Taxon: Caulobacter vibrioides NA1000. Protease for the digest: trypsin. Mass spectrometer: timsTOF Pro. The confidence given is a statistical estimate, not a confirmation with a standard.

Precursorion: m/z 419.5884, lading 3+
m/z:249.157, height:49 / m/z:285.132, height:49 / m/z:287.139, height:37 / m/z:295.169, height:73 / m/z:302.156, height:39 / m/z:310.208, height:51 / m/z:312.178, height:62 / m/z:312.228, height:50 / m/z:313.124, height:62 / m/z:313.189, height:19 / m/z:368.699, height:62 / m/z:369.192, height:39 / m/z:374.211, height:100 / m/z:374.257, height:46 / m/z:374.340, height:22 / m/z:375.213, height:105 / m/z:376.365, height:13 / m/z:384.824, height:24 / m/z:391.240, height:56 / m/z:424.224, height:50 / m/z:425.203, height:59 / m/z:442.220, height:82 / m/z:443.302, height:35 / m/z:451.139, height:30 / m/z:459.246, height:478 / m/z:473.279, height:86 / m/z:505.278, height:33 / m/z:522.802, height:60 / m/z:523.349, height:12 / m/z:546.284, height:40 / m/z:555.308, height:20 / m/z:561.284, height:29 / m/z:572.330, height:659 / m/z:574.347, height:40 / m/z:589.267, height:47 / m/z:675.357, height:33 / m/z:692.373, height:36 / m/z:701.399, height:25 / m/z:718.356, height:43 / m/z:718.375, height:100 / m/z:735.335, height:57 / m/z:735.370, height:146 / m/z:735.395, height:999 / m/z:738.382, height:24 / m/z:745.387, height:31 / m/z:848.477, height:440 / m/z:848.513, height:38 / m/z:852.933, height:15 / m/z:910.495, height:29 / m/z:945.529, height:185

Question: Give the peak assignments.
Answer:
312.18	y2 +HR
459.25	y3 +F
572.33	y4 +I
735.40	y5 +Y
848.48	y6 +I
945.53	y7 +P
522.80	y8++ +V
312.23	b3 +VIV
442.22	y3-NH3
555.31	y4-NH3
285.13	FH internal
424.22	YIF internal
473.28	VPIY internal
561.28	YIFH internal

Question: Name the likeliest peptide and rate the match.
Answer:
1) VIVPIYIFHR: 0.99